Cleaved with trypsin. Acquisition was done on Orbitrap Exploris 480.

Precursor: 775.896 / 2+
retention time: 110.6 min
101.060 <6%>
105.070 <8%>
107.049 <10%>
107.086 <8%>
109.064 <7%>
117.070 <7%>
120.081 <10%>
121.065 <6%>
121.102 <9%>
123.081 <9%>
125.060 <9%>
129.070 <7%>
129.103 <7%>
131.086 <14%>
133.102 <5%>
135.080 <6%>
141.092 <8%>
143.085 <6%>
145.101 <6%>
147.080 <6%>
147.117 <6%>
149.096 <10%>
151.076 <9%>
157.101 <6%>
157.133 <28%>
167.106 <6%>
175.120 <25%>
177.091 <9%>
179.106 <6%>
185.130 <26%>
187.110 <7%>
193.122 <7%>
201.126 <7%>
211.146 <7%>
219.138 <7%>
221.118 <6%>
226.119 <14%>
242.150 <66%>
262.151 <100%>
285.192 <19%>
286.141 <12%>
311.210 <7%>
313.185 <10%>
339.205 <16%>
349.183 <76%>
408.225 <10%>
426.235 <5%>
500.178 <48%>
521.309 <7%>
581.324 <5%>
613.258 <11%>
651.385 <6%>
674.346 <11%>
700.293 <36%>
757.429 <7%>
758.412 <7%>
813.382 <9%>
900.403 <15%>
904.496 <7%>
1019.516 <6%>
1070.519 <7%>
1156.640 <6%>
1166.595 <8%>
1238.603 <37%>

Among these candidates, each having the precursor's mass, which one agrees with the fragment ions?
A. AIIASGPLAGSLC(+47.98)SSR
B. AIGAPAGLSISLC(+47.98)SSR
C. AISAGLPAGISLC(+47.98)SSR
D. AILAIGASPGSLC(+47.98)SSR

AIGAPAGLSISLC(+47.98)SSR, candidate B.

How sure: strong, 90%
Annotated peaks: {"y1": 175.120, "y2": 262.151, "y3": 349.183, "y4": 500.178, "y5": 613.258, "y6": 700.293, "y7": 813.382, "y8": 900.403, "y10": 1070.519, "y12": 1238.603, "b2": 185.130, "b3": 242.150, "b4": 313.185, "b8": 651.385, "a2": 157.133, "a4": 285.192, "GAP internal": 226.119, "IGAP internal": 339.205, "PAGLS internal": 426.235}